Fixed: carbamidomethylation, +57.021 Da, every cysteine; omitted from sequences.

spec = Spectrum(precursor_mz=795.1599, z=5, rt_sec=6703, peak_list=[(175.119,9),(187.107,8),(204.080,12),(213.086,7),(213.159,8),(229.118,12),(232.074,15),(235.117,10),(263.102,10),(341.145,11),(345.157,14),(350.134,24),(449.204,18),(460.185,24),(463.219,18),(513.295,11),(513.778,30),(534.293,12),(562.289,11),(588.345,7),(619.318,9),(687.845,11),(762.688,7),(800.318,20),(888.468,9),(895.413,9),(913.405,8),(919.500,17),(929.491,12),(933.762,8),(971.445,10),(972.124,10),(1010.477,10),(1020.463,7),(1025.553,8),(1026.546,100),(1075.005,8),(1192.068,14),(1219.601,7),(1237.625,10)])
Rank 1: CALDPDQLFDLDADPHEMTNLADHPDHQGTVQSLR [probable, 90%]
Calculated mass: 3970.7850 Da
Precursor mass error: -5.5 ppm
Cleavages seen: 15 of 34
Precursor neutral mass: 3970.763 Da
Peak identities:
  175.12 y1
  204.08 a2
  232.07 b2
  341.15 internal PDQ
  345.16 b3
  460.19 b4
  619.32 y11 2+
  687.85 y12 2+
  762.69 y20 3+
  800.32 b7
  895.41 y24 3+
  913.41 b8
  971.45 y26 3+
  1010.48 y18 2+
  1020.46 y27 3+
  1025.55 y9
  1075.01 y19 2+
  1192.07 y21 2+
  1219.60 y11-H2O
  1237.63 y11

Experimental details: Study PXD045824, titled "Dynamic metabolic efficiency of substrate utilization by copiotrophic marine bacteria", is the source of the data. Species listed for the study: Alteromonas macleodii and Ruegeria pomeroyi DSS-3. Sample details: strain: DSS-3; material: cells; medium: acetate. Proteins were cut into peptides with trypsin. The peptides were measured on Orbitrap Fusion.